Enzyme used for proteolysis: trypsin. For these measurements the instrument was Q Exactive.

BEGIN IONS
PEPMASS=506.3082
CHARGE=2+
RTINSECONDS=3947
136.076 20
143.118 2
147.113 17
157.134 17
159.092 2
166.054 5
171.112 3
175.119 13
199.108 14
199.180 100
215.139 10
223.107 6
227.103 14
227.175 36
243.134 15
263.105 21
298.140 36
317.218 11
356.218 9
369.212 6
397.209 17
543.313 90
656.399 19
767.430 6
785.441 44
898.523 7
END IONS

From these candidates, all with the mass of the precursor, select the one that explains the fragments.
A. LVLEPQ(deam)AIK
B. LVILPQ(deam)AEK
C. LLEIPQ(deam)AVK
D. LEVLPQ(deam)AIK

The answer is C, LLEIPQ(deam)AVK. Count of matched b and y ions: 2 for A, 2 for B, 8 for C and 3 for D.

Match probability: 98%
Peak labels: 143.12 internal-AV-CO | 147.11 y1 | 171.11 internal-AV | 199.11 internal-PQ(deam)-CO | 199.18 a2 | 215.14 internal-LE-CO | 227.10 internal-PQ(deam) | 227.18 b2 | 243.13 internal-LE | 298.14 internal-PQ(deam)A | 317.22 y3 | 356.22 b3 | 397.21 internal-PQ(deam)AV | 543.31 y5 | 656.40 y6 | 767.43 y7-H2O | 785.44 y7 | 898.52 y8